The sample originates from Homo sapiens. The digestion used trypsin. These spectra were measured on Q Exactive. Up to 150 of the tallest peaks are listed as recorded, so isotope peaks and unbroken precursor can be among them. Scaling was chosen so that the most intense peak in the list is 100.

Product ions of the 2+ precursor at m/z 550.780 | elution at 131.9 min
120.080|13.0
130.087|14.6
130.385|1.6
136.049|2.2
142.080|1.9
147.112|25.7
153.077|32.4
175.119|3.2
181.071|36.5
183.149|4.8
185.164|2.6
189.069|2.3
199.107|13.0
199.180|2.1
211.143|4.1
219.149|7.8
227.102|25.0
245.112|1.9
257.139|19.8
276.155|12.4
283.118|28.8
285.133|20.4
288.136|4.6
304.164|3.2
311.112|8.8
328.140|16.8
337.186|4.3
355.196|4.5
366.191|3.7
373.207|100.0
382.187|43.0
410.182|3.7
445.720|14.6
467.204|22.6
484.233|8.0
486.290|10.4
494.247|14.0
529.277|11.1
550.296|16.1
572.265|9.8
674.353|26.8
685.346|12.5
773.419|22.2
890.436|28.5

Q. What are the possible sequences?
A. (carb)-HFVGMLPEK
ID confidence: 90%
Next best: none in contention

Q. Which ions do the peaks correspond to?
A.
147.112 → y1 +K
276.155 → y2 +E
373.207 → y3 +P
486.290 → y4 +L
674.353 → y6 +GM
773.419 → y7 +V
181.071 → b1 +(carb)-H
328.140 → b2 +F
484.233 → b4 +VG
130.087 → y1-NH3
355.196 → y3-H2O
153.077 → a1
183.149 → internal-LP-CO
189.069 → internal-GM
199.107 → internal-PE-CO
211.143 → internal-LP
227.102 → internal-PE
288.136 → internal-VGM
304.164 → internal-FVG
120.080 → imm F

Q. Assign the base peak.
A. m/z 373.207 corresponds to y3, i.e. the last 3 residues (PEK), charge 1+.

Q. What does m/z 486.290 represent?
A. m/z 486.290 corresponds to y4, i.e. the last 4 residues (LPEK), charge 1+.

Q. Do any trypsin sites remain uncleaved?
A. Count: 0.